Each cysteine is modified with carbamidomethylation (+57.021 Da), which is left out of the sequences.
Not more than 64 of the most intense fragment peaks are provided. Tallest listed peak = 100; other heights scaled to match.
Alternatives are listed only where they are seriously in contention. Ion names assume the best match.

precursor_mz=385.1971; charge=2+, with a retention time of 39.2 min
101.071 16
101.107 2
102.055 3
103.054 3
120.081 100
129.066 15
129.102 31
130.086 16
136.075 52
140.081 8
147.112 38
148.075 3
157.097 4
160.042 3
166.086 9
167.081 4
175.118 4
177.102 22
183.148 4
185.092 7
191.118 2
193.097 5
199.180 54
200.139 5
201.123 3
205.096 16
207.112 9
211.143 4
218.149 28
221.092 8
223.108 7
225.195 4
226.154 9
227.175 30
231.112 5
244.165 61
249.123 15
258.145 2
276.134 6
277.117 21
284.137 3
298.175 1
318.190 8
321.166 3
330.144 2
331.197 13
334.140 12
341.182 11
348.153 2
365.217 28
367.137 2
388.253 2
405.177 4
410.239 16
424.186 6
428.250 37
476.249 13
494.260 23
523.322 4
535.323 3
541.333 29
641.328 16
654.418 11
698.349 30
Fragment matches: y1 at 147.112; y2 at 218.149; y3 at 365.217; y4 at 494.260; y5 at 641.328; y5^2 at 321.166; y6 at 698.349; b2 at 129.066; b3 at 276.134; b4 at 405.177; y1-H2O at 129.102; y1-NH3 at 130.086; y2-H2O at 200.139; y2-NH3 at 201.123; y4-H2O at 476.249; a2 at 101.071; int. EFA-H2O at 330.144; int. GFE at 334.140; int. EFA at 348.153; int. FEF at 424.186; Imm-K at 101.107; Imm-E at 102.055; Imm-F at 120.081
Putative IDs:
  AGFEFAK [0.99]
Modified residues: none
Monoisotopic mass: 768.3806 Da
Mass error: -1.3 ppm
Matched intensity: 44%
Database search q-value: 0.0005
Neutral mass: 768.380 Da

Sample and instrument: Digested with trypsin. Note that the instrument was Q Exactive.